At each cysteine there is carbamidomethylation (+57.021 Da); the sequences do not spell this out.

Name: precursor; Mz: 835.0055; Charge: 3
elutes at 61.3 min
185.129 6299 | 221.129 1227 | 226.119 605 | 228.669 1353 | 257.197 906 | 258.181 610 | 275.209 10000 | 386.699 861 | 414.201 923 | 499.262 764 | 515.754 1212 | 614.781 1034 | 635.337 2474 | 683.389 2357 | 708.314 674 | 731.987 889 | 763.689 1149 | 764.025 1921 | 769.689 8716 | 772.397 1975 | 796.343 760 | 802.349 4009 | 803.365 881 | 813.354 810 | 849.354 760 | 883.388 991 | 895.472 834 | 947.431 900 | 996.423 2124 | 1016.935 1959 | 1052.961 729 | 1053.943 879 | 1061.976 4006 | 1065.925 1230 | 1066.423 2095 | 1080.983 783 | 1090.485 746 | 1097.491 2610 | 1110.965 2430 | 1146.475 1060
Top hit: LAGGDIRPDS(ph)DT(ph)DEEHSSADKK [good]
Elemental formula: C94H153N29O47P2 | Error: -0.1 ppm | Share of listed intensity explained: 55% | Backbone bonds with an ion: 7 of 21 | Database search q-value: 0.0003 | Source protein: Chromo domain-containing protein cec-1 (cec-1, P34618) | Measured neutral mass: 2501.995 Da | Residues the ladder does not order: L1-A2, G3-D5, I6-R7, P8-D9, S10-E15, S17-D20
Annotation: 185.13 = b2 | 257.20 = y2-H2O | 258.18 = y2-NH3 | 275.21 = y2 | 386.70 = y7++ | 414.20 = b5 | 614.78 = y11-H3PO4++ | 635.34 = y6 | 683.39 = b7 | 772.40 = y7 | 802.35 = p-H3PO4+++ | 895.47 = b9 | 996.42 = y17-H3PO4++ | 1053.94 = y18-H3PO4++ | 1065.93 = b20-H3PO4++ | 1066.42 = b20-H3PO4++ isotope | 1110.97 = y20-H3PO4++ | 1146.48 = y21-H3PO4++

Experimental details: Sample species: Caenorhabditis elegans. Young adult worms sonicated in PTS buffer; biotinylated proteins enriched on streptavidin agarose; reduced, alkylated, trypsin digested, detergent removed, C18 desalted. Sample details: material: whole animals, neuronal proteins labelled by TurboID; genotype: pan-neuronal pkc-1(A160E) gain of function; pan-neuronal TurboID; time: young adult; extract: streptavidin-enriched proteins, phosphopeptides. Proteolysis: trypsin. Measured on Q Exactive HF (HCD).